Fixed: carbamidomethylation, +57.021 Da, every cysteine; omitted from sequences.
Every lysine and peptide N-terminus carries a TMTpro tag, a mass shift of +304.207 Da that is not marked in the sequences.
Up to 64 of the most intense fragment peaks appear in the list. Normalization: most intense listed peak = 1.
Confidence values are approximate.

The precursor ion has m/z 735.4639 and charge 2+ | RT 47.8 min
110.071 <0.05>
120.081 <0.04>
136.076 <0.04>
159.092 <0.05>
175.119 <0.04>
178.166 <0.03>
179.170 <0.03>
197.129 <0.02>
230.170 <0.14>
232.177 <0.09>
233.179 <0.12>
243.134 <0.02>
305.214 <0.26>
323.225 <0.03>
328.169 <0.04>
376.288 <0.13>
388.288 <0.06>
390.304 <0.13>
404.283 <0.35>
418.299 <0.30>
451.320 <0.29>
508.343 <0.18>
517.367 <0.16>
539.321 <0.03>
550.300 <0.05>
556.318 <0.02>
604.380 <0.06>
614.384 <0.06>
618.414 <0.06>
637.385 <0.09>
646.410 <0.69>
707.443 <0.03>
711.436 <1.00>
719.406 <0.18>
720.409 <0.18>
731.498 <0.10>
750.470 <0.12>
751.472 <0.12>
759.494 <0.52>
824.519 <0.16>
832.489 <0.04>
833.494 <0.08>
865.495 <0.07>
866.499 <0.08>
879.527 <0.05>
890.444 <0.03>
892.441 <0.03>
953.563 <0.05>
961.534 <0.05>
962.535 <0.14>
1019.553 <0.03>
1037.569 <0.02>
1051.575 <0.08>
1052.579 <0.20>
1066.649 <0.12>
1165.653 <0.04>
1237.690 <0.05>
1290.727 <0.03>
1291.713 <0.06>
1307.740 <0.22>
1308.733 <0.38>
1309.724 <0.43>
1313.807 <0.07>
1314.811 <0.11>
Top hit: IVEIPYK [99%]
PTMs: only the fixed ones
Chemical formula: C58[13C]14H118N10[15N]4O17
Intensity explained: 45%
Bond coverage: 6 of 6
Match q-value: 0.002
Measured neutral mass: 1468.913 Da
Matched peaks: 136.076 Y immonium | 243.134 int(EI) | 305.214 cleaved tag | 390.304 a1 | 418.299 b1 | 451.320 y1 | 517.367 b2 | 614.384 y2 | 618.414 a3 | 646.410 b3 | 711.436 y3 | 731.498 a4 | 759.494 b4 | 824.519 y4 | 953.563 y5

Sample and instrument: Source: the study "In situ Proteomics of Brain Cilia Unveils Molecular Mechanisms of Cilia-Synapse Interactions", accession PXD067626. The sample under study is from Mus musculus. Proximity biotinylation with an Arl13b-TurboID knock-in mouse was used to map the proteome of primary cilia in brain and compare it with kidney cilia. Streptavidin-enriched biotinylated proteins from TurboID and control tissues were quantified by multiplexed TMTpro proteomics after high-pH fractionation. Digestion: trypsin. Precursor fragmentation: HCD.